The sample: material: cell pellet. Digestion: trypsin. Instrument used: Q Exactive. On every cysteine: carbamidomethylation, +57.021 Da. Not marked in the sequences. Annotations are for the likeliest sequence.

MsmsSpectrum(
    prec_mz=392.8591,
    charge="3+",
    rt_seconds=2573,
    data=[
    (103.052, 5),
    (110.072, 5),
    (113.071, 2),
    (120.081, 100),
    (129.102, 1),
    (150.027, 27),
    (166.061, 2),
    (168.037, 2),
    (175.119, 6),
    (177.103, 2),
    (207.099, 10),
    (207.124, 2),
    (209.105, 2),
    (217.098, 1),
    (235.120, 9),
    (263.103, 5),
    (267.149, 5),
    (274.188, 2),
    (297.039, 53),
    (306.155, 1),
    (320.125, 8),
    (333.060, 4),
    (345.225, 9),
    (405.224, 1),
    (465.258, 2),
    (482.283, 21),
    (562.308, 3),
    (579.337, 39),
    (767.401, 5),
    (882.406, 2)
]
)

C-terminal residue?
That is arginine (R).

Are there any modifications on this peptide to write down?
The answer is no.

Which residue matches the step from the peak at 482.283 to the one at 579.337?
The two peaks differ by 97.054; this matches proline (P), residue mass 97.053.

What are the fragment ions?
y1 +R: 175.119
y2 +V: 274.188
y3 +A: 345.225
y4 +H: 482.283
y5 +P: 579.337
y7 +GM: 767.401
y4-NH3: 465.258
y5-NH3: 562.308
a2: 267.149
int(PH-CO): 207.124
int(HA): 209.105
int(PH): 235.120
int(FD): 263.103
int(PHA): 306.155
int(FDG): 320.125
int(PHAV): 405.224
imm. H: 110.072
imm. F: 120.081

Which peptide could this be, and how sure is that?
FFDGMPHAVR
Estimated confidence: 98%

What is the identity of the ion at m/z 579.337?
The peak at m/z 579.337 belongs to y5, i.e. the last 5 residues (PHAVR), charge 1+.

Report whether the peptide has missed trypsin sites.
No missed sites.

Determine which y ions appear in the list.
y1, y2, y3, y4, y5 and y7.

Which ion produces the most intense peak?
The ion imm. F gives the peak at m/z 120.081; it corresponds to the immonium ion of phenylalanine.